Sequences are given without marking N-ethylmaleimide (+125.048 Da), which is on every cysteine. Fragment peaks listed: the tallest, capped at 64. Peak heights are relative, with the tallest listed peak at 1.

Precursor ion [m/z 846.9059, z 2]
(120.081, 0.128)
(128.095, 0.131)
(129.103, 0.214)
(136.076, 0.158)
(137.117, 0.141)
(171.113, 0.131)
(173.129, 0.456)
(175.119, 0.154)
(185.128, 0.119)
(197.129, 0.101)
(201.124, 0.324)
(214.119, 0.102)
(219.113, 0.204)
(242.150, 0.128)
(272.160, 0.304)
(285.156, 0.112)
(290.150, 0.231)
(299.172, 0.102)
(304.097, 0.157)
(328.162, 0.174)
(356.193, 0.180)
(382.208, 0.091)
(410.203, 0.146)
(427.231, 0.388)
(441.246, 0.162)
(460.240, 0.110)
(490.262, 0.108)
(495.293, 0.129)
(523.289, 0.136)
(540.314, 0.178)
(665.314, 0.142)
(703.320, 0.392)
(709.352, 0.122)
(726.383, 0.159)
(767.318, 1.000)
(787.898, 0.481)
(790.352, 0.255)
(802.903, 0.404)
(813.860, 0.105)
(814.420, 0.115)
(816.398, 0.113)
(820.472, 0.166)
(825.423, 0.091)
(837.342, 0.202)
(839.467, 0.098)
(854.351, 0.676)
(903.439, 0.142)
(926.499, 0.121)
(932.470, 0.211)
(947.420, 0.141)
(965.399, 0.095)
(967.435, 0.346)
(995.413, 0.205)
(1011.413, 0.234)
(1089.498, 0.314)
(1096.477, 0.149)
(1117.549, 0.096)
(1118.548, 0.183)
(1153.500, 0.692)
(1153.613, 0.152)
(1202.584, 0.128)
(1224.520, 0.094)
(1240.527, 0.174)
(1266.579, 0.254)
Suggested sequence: AAVNALGELSPGGSM[Oxidation]M[Oxidation]R
Reliability: 98%
PTMs: oxidation on M15 and oxidation on M16
Monoisotopic mass: 1691.7971 Da
Mass error: +0.1 ppm
Cleavages seen: 9 of 16
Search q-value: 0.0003
From protein: General transcription factor IIH subunit 1 (Tfb1, Q960E8)
Position in protein: 461-477
Observed mass: 1691.797 Da
Residues whose order the peaks leave open: A1-V3, P11-M16
Marked peaks: y7 at 767.32, y11 at 1153.50, y8 at 854.35, y7-CH4SO at 703.32, b5 at 427.23, y9 at 967.44, y11-CH4SO at 1089.50, y8-CH4SO at 790.35, y12 at 1266.58, b4 at 356.19, b6 at 540.31, b8 at 726.38, y1 at 175.12, y10 at 1096.48, b5-NH3 at 410.20, y9-CH4SO at 903.44, b6-NH3 at 523.29, y12-CH4SO at 1202.58, b3 at 242.15, b8-NH3 at 709.35, b10 at 926.50, internal-AVN at 285.16, internal-NAL at 299.17, b9 at 839.47
Likely interfering peptide: FAAYFQQGDMESNGK, charge 2, m/z 846.87; its peaks: b2 at 219.11, b3 at 290.15, y8 at 837.34, y9 at 965.40, y11 at 1240.53

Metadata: Origin (species): Drosophila melanogaster. Conditions of this sample: strain: S2R+; material: cells; silac mix: Hakai knockdown (heavy) vs lacZ control knockdown (light), forward. Cleaved with trypsin. MS2 spectra: HCD, acquired on Q Exactive Plus.